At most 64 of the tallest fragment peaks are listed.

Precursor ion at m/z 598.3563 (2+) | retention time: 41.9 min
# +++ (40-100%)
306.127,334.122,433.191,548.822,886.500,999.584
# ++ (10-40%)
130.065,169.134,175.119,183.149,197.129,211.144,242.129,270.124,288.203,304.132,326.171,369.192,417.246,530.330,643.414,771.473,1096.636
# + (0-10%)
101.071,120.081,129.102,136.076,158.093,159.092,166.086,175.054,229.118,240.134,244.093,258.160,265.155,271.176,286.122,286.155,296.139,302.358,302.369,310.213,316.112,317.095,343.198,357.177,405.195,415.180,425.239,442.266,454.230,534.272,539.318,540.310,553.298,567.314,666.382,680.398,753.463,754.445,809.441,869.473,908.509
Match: VPLDQLIELR (confidence 0.99)
Molecular formula: C54H94N14O16
Calculated mass: 1194.6972 Da
Explained intensity: 53%
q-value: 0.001
Protein match: Acetyl-coenzyme A carboxylase carboxyl transferase subunit alpha (accA, Q5ZXE6)
Protein's organism: Legionella pneumophila
Fragment annotation:
  175.119 y1
  288.203 y2
  417.246 y3
  530.330 y4
  643.414 y5
  771.473 y6
  886.500 y7
  999.584 y8
  1096.636 y9
  548.822 y9 2+
  197.129 b2
  310.213 b3
  425.239 b4
  553.298 b5
  666.382 b6
  908.509 b8
  158.093 y1-NH3
  271.176 y2-NH3
  753.463 y6-H2O
  754.445 y6-NH3
  869.473 y7-NH3
  540.310 y9-NH3 2+
  169.134 a2
  183.149 internal PL-CO
  211.144 internal PL
  229.118 internal LD
  244.093 internal DQ
  326.171 internal PLD
  357.177 internal LDQ
  454.230 internal PLDQ
  567.314 internal PLDQL
  680.398 internal PLDQLI
  101.071 Imm-Q

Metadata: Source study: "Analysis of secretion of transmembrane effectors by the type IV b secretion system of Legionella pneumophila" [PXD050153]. The sample was taken from Legionella pneumophila. The study asks how transmembrane-domain effectors of Legionella pneumophila are secreted by the type IVb (Dot/Icm) secretion system. Bacterial crude membranes were separated on a sucrose density gradient into 12 fractions, and fractions were analysed by in-gel digestion and LC-MS/MS to profile effector localisation. Some inner membrane samples were urea-extracted before analysis. enzyme=trypsin. The fragmentation method was HCD, and the measurements were made on Q Exactive.